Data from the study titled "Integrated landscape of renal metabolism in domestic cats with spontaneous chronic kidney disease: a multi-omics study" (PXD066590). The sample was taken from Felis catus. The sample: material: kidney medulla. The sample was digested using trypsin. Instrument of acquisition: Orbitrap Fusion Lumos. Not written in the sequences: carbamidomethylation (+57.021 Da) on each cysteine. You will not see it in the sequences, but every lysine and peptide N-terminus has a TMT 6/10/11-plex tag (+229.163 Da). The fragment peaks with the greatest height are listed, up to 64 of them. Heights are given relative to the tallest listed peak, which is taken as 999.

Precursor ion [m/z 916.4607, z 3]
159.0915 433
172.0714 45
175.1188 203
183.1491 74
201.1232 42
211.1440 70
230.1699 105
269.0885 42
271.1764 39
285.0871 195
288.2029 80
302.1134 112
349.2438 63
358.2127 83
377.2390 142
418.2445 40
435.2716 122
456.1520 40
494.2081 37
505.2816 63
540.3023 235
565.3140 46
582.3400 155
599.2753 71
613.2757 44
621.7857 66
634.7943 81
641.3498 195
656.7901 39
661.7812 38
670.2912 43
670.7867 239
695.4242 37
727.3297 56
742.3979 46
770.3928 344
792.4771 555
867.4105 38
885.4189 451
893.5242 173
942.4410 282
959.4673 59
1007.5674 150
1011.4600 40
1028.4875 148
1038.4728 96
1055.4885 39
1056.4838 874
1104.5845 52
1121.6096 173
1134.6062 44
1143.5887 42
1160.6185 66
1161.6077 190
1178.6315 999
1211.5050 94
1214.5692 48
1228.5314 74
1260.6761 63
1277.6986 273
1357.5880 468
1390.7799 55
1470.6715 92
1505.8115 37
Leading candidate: FYTEDGNWDLVGNNTPIFFIR (99%)
Modified residues: only the fixed ones
Theoretical neutral mass: 2746.3594 Da
Error: +0.3 ppm
Explained peaks: immonium W = 159.09, int(GN) = 172.07, y1 = 175.12, int(PI-28) = 183.15, int(PI) = 211.14, cleaved tag = 230.17, y2-17 = 271.18, y2 = 288.20, int(WD) = 302.11, a1 = 349.24, int(PIF) = 358.21, b1 = 377.24, y3-17 = 418.24, y3 = 435.27, int(PIFF) = 505.28, b2 = 540.30, y4-17 = 565.31, y4 = 582.34, b3 = 641.35, y5 = 695.42, a4 = 742.40, b4 = 770.39, y6 = 792.48, b5-18 = 867.41, b5 = 885.42, y7 = 893.52, b6 = 942.44, y8 = 1007.57, a7 = 1028.49, b7-18 = 1038.47, b7 = 1056.48, y9-17 = 1104.58, y9 = 1121.61, y10-18 = 1160.62, y10-17 = 1161.61, y10 = 1178.63, y11-17 = 1260.68, y11 = 1277.70, b9 = 1357.59, y12 = 1390.78, b10 = 1470.67, y13 = 1505.81